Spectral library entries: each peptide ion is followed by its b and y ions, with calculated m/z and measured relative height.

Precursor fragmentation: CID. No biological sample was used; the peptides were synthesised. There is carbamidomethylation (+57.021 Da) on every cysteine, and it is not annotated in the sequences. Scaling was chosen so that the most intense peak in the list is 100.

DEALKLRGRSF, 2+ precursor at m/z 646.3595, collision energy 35
m=1126.633 h=1 <b10>
m=1047.642 h=1 <y9>
m=1039.601 h=1 <b9>
m=976.605 h=1 <y8>
m=883.500 h=1 <b8>
m=863.521 h=1 <y7>
m=826.478 h=2 <b7>
m=735.426 h=1 <y6>
m=670.377 h=1 <b6>
m=622.342 h=1 <y5>
m=588.846 h=100 <y10++>
m=563.820 h=16 <b10++>
m=557.293 h=1 <b5>
m=524.325 h=26 <y9++>
m=520.304 h=5 <b9++>
m=488.806 h=1 <y8++>
m=466.241 h=4 <y4>
m=442.253 h=1 <b8++>
m=432.264 h=1 <y7++>
m=429.198 h=1 <b4>
m=409.219 h=1 <y3>
m=368.217 h=1 <y6++>
m=335.692 h=1 <b6++>
m=316.114 h=5 <b3>
m=279.150 h=1 <b5++>
m=253.118 h=1 <y2>
m=245.077 h=3 <b2>

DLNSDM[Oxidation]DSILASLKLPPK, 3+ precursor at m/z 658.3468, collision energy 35
m=1191.520 h=1 <b11>
m=1166.751 h=1 <y11>
m=1120.483 h=1 <b10>
m=1079.719 h=1 <y10>
m=1007.399 h=4 <b9>
m=966.635 h=1 <y9>
m=929.503 h=1 <y17++>
m=913.964 h=8 <b17++>
m=872.961 h=100 <y16++>
m=865.438 h=10 <b16++>
m=853.551 h=1 <y8>
m=816.911 h=16 <b15++>
m=815.940 h=42 <y15++>
m=807.283 h=3 <b7>
m=782.513 h=1 <y7>
m=772.424 h=20 <y14++>
m=760.369 h=5 <b14++>
m=714.910 h=10 <y13++>
m=695.481 h=1 <y6>
m=641.392 h=16 <y12++>
m=582.397 h=32 <y5>
m=545.220 h=8 <b5>
m=540.363 h=3 <y10++>
m=483.821 h=2 <y9++>
m=454.302 h=2 <y4>
m=430.193 h=3 <b4>
m=427.279 h=1 <y8++>
m=391.760 h=1 <y7++>
m=348.244 h=1 <y6++>
m=343.161 h=4 <b3>
m=341.218 h=4 <y3>
m=291.702 h=1 <y5++>
m=244.166 h=1 <y2>
m=229.118 h=7 <b2>

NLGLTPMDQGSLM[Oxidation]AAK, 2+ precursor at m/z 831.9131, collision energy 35
m=1516.713 h=3 <b15>
m=1445.676 h=1 <b14>
m=1435.692 h=4 <y14>
m=1378.671 h=2 <y13>
m=1374.639 h=1 <b13>
m=1265.586 h=30 <y12>
m=1227.604 h=1 <b12>
m=1164.539 h=100 <y11>
m=1114.520 h=1 <b11>
m=1067.486 h=2 <y10>
m=1027.488 h=1 <b10>
m=970.466 h=1 <b9>
m=936.445 h=6 <y9>
m=842.408 h=1 <b8>
m=821.419 h=4 <y8>
m=774.892 h=5 <y15++>
m=727.381 h=1 <b7>
m=718.350 h=13 <y14++>
m=693.360 h=6 <y7>
m=689.839 h=2 <y13++>
m=636.339 h=1 <y6>
m=633.297 h=9 <y12++>
m=596.340 h=1 <b6>
m=582.773 h=16 <y11++>
m=549.307 h=1 <y5>
m=534.247 h=1 <y10++>
m=499.287 h=16 <b5>
m=436.222 h=3 <y4>
m=411.213 h=1 <y8++>
m=398.240 h=5 <b4>
m=289.187 h=1 <y3>
m=285.156 h=7 <b3>

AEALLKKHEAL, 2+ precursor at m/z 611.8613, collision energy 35
m=1022.636 h=9 <y9>
m=1020.584 h=3 <b9>
m=951.599 h=6 <y8>
m=891.541 h=8 <b8>
m=838.515 h=29 <y7>
m=754.482 h=26 <b7>
m=725.430 h=36 <y6>
m=626.387 h=2 <b6>
m=597.336 h=26 <y5>
m=576.343 h=10 <y10++>
m=546.314 h=87 <b10++>
m=511.821 h=100 <y9++>
m=510.795 h=50 <b9++>
m=498.292 h=12 <b5>
m=476.303 h=13 <y8++>
m=469.241 h=26 <y4>
m=446.274 h=16 <b8++>
m=419.761 h=5 <y7++>
m=385.208 h=17 <b4>
m=377.745 h=1 <b7++>
m=363.219 h=1 <y6++>
m=332.182 h=2 <y3>
m=272.124 h=35 <b3>
m=203.139 h=1 <y2>
m=201.087 h=17 <b2>

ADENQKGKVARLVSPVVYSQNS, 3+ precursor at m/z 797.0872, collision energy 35
m=1955.071 h=1 <b18>
m=1496.818 h=1 <b14>
m=1419.759 h=1 <y13>
m=1409.786 h=1 <b13>
m=1348.722 h=1 <y12>
m=1310.718 h=1 <b12>
m=1197.633 h=1 <b11>
m=1192.621 h=1 <y11>
m=1159.609 h=1 <y21++>
m=1142.606 h=2 <b21++>
m=1085.584 h=40 <b20++>
m=1079.537 h=1 <y10>
m=1041.532 h=1 <b10>
m=1037.574 h=1 <y19++>
m=1021.555 h=21 <b19++>
m=980.552 h=7 <y18++>
m=980.468 h=7 <y9>
m=978.039 h=46 <b18++>
m=970.495 h=1 <b9>
m=916.523 h=1 <y17++>
m=896.507 h=100 <b17++>
m=893.436 h=5 <y8>
m=871.427 h=1 <b8>
m=852.476 h=2 <y16++>
m=846.973 h=28 <b16++>
m=823.965 h=1 <y15++>
m=797.439 h=1 <b15++>
m=759.917 h=4 <y14++>
m=748.913 h=13 <b14++>
m=743.332 h=6 <b7>
m=710.383 h=2 <y13++>
m=705.397 h=17 <b13++>
m=697.315 h=7 <y6>
m=686.310 h=3 <b6>
m=655.862 h=3 <b12++>
m=599.320 h=4 <b11++>
m=598.247 h=19 <y5>
m=558.215 h=1 <b5>
m=521.270 h=1 <b10++>
m=485.751 h=1 <b9++>
m=436.217 h=1 <b8++>
m=435.183 h=3 <y4>
m=430.157 h=1 <b4>
m=372.170 h=1 <b7++>
m=348.151 h=1 <y3>
m=316.114 h=1 <b3>

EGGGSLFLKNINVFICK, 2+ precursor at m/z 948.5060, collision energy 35
m=1766.962 h=1 <y16>
m=1749.899 h=5 <b16>
m=1709.941 h=1 <y15>
m=1652.919 h=2 <y14>
m=1589.869 h=44 <b15>
m=1508.866 h=5 <y12>
m=1476.785 h=21 <b14>
m=1395.782 h=44 <y11>
m=1329.716 h=36 <b13>
m=1248.713 h=70 <y10>
m=1230.648 h=20 <b12>
m=1135.629 h=83 <y9>
m=1116.605 h=28 <b11>
m=1007.534 h=100 <y8>
m=1003.521 h=9 <b10>
m=893.491 h=26 <y7>
m=889.478 h=12 <b9>
m=883.985 h=74 <y16++>
m=875.453 h=11 <b16++>
m=855.474 h=20 <y15++>
m=798.453 h=15 <y13++>
m=795.438 h=13 <b15++>
m=780.407 h=44 <y6>
m=761.383 h=16 <b8>
m=738.896 h=11 <b14++>
m=698.394 h=14 <y11++>
m=666.364 h=26 <y5>
m=665.362 h=11 <b13++>
m=648.299 h=13 <b7>
m=568.318 h=17 <y9++>
m=567.296 h=69 <y4>
m=504.271 h=3 <y8++>
m=502.264 h=2 <b10++>
m=501.230 h=5 <b6>
m=445.243 h=1 <b9++>
m=420.228 h=25 <y3>
m=388.146 h=2 <b5>
m=307.143 h=40 <y2>
m=301.114 h=3 <b4>

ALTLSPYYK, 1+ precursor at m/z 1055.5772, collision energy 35
m=984.540 h=1 <y8>
m=909.472 h=7 <b8>
m=871.456 h=15 <y7>
m=770.408 h=12 <y6>
m=746.408 h=2 <b7>
m=657.324 h=19 <y5>
m=583.345 h=1 <b6>
m=570.292 h=100 <y4>
m=486.292 h=2 <b5>
m=473.239 h=4 <y3>
m=399.260 h=1 <b4>
m=310.176 h=4 <y2>

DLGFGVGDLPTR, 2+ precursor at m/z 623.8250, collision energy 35
m=1072.531 h=1 <b11>
m=1018.532 h=17 <y10>
m=971.483 h=1 <b10>
m=961.510 h=8 <y9>
m=874.430 h=25 <b9>
m=814.442 h=61 <y8>
m=761.346 h=9 <b8>
m=757.420 h=16 <y7>
m=658.352 h=100 <y6>
m=646.320 h=5 <b7>
m=601.330 h=10 <y5>
m=589.298 h=59 <b6>
m=566.311 h=3 <y11++>
m=509.769 h=37 <y10++>
m=490.230 h=10 <b5>
m=486.303 h=17 <y4>
m=481.259 h=9 <y9++>
m=433.208 h=16 <b4>
m=407.725 h=1 <y8++>
m=379.214 h=1 <y7++>
m=373.219 h=35 <y3>
m=286.140 h=12 <b3>
m=276.167 h=1 <y2>
m=229.118 h=5 <b2>

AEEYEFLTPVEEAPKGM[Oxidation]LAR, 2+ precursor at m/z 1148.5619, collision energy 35
m=1937.884 h=1 <b17>
m=1803.931 h=1 <y16>
m=1790.848 h=1 <b16>
m=1733.827 h=1 <b15>
m=1674.888 h=4 <y15>
m=1605.732 h=1 <b14>
m=1527.820 h=10 <y14>
m=1508.679 h=3 <b13>
m=1437.642 h=2 <b12>
m=1414.736 h=37 <y13>
m=1313.688 h=100 <y12>
m=1308.599 h=2 <b11>
m=1216.635 h=2 <y11>
m=1179.557 h=1 <b10>
m=1117.567 h=56 <y10>
m=1113.043 h=1 <y19++>
m=1080.488 h=1 <b9>
m=1061.506 h=1 <b19++>
m=1025.988 h=1 <b18++>
m=988.524 h=9 <y9>
m=984.001 h=15 <y17++>
m=983.436 h=15 <b8>
m=969.445 h=1 <b17++>
m=902.469 h=3 <y16++>
m=895.928 h=1 <b16++>
m=882.388 h=7 <b7>
m=867.417 h=1 <b15++>
m=859.482 h=11 <y8>
m=837.948 h=6 <y15++>
m=788.445 h=15 <y7>
m=769.304 h=6 <b6>
m=764.414 h=2 <y14++>
m=707.872 h=3 <y13++>
m=691.392 h=2 <y6>
m=657.348 h=4 <y12++>
m=622.235 h=4 <b5>
m=563.297 h=3 <y5>
m=559.287 h=1 <y10++>
m=506.276 h=1 <y4>
m=493.193 h=2 <b4>
m=359.240 h=1 <y3>
m=330.130 h=1 <b3>